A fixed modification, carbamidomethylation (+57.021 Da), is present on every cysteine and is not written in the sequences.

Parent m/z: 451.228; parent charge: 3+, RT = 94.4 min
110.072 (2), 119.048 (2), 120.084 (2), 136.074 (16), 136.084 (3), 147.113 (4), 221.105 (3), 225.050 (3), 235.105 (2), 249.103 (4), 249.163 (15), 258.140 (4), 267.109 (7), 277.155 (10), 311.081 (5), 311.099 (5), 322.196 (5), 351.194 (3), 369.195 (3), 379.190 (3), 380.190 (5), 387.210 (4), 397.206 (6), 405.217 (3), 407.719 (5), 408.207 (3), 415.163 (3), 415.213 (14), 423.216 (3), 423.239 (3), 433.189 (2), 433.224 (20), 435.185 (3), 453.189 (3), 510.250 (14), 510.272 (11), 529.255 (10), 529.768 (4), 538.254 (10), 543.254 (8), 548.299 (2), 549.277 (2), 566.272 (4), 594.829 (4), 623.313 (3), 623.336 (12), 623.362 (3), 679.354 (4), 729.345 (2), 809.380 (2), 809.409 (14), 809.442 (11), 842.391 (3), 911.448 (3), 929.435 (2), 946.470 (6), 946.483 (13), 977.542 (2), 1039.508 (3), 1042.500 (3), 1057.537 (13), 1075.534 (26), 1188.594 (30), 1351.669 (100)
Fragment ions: 1351.669 (precursor); 1188.594 (y9); 1075.534 (y8); 136.074 (Imm-Y); 249.163 (a2); 510.250 (y4); 809.409 (y6); 946.483 (y7); 623.336 (y5); 538.254 (y8^2); 529.255 (y8-18^2); 277.155 (b2); 543.254 (b4); 267.109 (internal-EH); 380.190 (internal-LEH); 258.140 (y2-18); 147.113 (y1); 529.768 (b8-18^2); 566.272 (internal-LEHW); 405.217 (y6^2); 453.189 (internal-EHW); 911.448 (b7-18); 423.216 (y3); 110.072 (Imm-H); 729.345 (b5); 235.105 (internal-SF); 929.435 (b7)
Proposed peptide: YLEHWLSFEK 99%
Chemical formula: C66H90N14O17
Intensity explained: 65%
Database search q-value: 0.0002
Organism: Fasciola hepatica

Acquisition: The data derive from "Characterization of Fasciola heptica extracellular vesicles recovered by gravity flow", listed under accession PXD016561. Origin (species): Fasciola hepatica. Sample conditions: material: extracellular vesicles from excretory-secretory products; time: adult stage, 5 h culture; extract: gravity flow dialysis isolation. The digestion used trypsin.